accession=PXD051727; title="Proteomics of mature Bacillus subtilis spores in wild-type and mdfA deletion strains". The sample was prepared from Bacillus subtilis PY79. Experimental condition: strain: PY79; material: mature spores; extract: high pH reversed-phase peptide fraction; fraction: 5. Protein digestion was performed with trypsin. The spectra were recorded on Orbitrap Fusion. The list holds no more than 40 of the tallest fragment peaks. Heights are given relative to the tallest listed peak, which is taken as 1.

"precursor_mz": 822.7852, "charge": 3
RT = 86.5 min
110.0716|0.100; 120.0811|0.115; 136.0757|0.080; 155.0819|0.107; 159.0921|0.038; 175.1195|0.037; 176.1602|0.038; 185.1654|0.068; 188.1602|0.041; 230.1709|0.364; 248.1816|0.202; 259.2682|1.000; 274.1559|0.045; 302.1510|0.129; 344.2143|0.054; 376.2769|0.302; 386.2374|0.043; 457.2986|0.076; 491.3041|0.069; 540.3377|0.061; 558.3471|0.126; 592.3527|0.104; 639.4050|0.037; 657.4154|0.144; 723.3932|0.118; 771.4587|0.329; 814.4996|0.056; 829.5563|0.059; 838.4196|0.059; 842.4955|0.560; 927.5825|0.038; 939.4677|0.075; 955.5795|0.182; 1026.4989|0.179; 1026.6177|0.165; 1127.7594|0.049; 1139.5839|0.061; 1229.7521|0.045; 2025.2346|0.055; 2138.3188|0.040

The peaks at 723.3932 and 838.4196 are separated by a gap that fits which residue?
The separation is 115.0264, consistent with aspartate (D) at residue mass 115.0269.

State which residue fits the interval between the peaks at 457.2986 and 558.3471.
A gap of 101.0485 fits threonine (T), residue mass 101.0477.

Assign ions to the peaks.
y1 +K[TMT6plex] = 376.2769 | y2 +D = 491.3041 | y3 +T = 592.3527 | y4 +M = 723.3932 | y5 +D = 838.4196 | y6 +T = 939.4677 | y7 +S = 1026.4989 | y8 +I = 1139.5839 | b1 +[TMT6plex]-N = 344.2143 | b2 +I = 457.2986 | b3 +T = 558.3471 | b4 +V = 657.4154 | b5 +N = 771.4587 | b6 +A = 842.4955 | b7 +I = 955.5795 | b8 +A = 1026.6177 | b3-H2O = 540.3377 | b4-H2O = 639.4050 | a6 = 814.4996 | a7 = 927.5825 | internal PG = 155.0819 | internal PGF = 302.1510 | imm(F) = 120.0811 | intact tag = 230.1709

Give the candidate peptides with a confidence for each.
[TMT6plex]-NITVNAIAPGFISTDMTDK[TMT6plex] (confidence 0.99)

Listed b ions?
b1, b2, b3, b4, b5, b6, b7 and b8.

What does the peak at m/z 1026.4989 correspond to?
That's y7 at m/z 1026.4989, in other words the last 7 residues (STDMTDK), charge 1+.

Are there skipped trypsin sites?
No missed cleavages.